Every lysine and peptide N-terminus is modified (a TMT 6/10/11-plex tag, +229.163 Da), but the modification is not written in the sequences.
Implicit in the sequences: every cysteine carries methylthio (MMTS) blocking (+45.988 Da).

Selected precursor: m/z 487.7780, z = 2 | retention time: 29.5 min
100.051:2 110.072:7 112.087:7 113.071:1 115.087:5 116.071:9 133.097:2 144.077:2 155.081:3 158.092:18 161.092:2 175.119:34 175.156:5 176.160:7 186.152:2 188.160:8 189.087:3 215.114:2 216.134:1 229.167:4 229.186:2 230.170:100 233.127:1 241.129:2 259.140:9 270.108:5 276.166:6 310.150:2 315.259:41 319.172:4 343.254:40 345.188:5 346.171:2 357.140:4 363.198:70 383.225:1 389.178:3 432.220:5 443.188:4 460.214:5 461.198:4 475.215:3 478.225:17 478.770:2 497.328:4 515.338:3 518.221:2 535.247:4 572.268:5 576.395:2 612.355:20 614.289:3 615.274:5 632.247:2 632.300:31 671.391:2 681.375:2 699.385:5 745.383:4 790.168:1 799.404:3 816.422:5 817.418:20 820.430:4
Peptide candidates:
- LPGN(deam)STR: high, 99%
Modifications: deamidation on N4
Calculated monoisotopic mass: 973.5395 Da
Error: +1.9 ppm
Cleavages seen: 6 of 6
Source protein: Short chain dehydrogenase/reductase family 39U member 1 (SDR39U1, G1U2N9)
Protein positions: 145-151
Peak identities: y1 = 175.119, y2 = 276.166, y3 = 363.198, y4 = 478.225, y5 = 535.247, y6 = 632.300, b1 = 343.254, b3 = 497.328, b4 = 612.355, b5 = 699.385, y1-NH3 = 158.092, y2-NH3 = 259.140, y3-H2O = 345.188, y3-NH3 = 346.171, y4-H2O = 460.214, y4-NH3 = 461.198, y5-NH3 = 518.221, y6-H2O = 614.289, y6-NH3 = 615.274, b5-H2O = 681.375, a1 = 315.259, a5 = 671.391, p-H2O++ = 478.770, int PG = 155.081, int ST-CO = 161.092, int ST = 189.087, int PGN(deam) = 270.108, int PGN(deam)S = 357.140, imm R-NH3 = 112.087, tag ion = 230.170

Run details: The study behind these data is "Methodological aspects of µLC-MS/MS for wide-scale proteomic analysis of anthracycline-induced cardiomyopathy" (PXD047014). Source species: Oryctolagus cuniculus. Digestion was done with trypsin. Run on Q Exactive, fragmented with HCD.